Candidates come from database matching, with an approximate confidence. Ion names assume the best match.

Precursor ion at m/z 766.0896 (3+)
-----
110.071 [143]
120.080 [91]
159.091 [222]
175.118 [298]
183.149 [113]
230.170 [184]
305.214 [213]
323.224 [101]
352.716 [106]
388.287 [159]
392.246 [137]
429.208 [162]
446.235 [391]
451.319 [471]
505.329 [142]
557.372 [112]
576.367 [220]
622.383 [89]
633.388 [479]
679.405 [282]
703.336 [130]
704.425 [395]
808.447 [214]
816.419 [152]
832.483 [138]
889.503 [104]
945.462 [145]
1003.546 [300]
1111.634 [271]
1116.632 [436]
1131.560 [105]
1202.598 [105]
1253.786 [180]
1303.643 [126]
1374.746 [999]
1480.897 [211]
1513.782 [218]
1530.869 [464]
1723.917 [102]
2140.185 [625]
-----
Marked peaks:
159.091  immonium W
305.214  intact tag
392.246  b(1)+
451.319  y(1)+
505.329  b(2)+
576.367  b(3)+
622.383  y(3)+
633.388  b(4)+
679.405  y(4)+
704.425  b(5)+
808.447  y(5)+
832.483  b(6)+
889.503  b(7)+
1003.546  b(8)+
1116.632  b(9)+
Matches:
  [+304.2071]-SLAGAQGNLWSVEGGNK[+304.2071] (secure, 99%)
Modified residues: a TMTpro tag on the N-terminus and a TMTpro tag on K17
Elemental formula: C88[13C]14H164N24[15N]4O31
Monoisotopic mass: 2295.2468 Da
Precursor error: +0.1 ppm
Intensity explained: 40%
Bond coverage: 13 of 16
Protein match: Prenylcysteine oxidase 1-like (Pcyox1l, Q8C7K6)
Protein's organism: Mus musculus
Observed mass: 2295.247 Da
Cleavage: one end was not made by the enzyme
Order not fixed by the main ion series: W10-V12, G15-N16

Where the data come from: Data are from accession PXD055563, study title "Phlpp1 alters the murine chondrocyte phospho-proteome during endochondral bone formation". The sample was prepared from Mus musculus. Experimental condition: material: chondrocytes; extract: total protein (unenriched); fraction: 10. Proteins were proteolysed with trypsin. Instrument for these spectra: Orbitrap Fusion Lumos.